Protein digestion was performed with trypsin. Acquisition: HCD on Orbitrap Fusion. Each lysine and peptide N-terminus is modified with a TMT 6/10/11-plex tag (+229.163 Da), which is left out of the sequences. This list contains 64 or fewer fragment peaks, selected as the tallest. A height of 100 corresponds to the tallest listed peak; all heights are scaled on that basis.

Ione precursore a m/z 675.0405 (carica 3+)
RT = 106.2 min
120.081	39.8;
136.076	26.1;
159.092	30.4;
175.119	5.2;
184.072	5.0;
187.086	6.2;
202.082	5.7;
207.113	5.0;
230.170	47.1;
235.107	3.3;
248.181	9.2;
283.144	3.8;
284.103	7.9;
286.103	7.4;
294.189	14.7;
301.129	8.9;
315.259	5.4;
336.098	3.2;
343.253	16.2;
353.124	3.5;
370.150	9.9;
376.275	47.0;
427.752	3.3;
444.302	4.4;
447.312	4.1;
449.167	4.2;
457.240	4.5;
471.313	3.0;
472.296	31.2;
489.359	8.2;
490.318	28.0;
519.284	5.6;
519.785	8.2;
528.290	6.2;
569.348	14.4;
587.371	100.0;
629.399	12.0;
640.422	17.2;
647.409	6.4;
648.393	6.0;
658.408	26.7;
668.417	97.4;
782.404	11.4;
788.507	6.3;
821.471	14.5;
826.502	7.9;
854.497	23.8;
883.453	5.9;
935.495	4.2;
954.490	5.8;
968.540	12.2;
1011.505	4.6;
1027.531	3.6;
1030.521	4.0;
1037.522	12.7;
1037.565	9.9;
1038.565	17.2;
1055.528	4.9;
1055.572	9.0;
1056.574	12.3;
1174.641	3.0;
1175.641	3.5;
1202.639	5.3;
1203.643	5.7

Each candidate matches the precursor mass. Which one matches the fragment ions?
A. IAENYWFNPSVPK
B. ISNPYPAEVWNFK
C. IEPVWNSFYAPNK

IEPVWNSFYAPNK, choice C. Ion types: b and y; matched: 2 for A, 2 for B and 15 for C.

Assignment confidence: high
Matched peaks: [(376.28, "y1"), (490.32, "y2"), (587.37, "y3"), (294.19, "y3^2"), (658.41, "y4"), (821.47, "y5"), (528.29, "y7^2"), (343.25, "b1"), (472.30, "b2"), (569.35, "b3"), (668.42, "b4"), (854.50, "b5"), (968.54, "b6"), (1055.57, "b7"), (1202.64, "b8"), (519.28, "y7-H2O^2"), (1037.57, "b7-H2O"), (315.26, "a1"), (444.30, "a2"), (640.42, "a4"), (826.50, "a5"), (1174.64, "a8"), (184.07, "internal NS-H2O"), (202.08, "internal NS"), (207.11, "internal SF-CO"), (235.11, "internal SF"), (301.13, "internal WN"), (120.08, "Imm-F"), (136.08, "Imm-Y"), (159.09, "Imm-W"), (230.17, "whole tag"), (1175.64, "a8+i"), (1203.64, "b8+i")]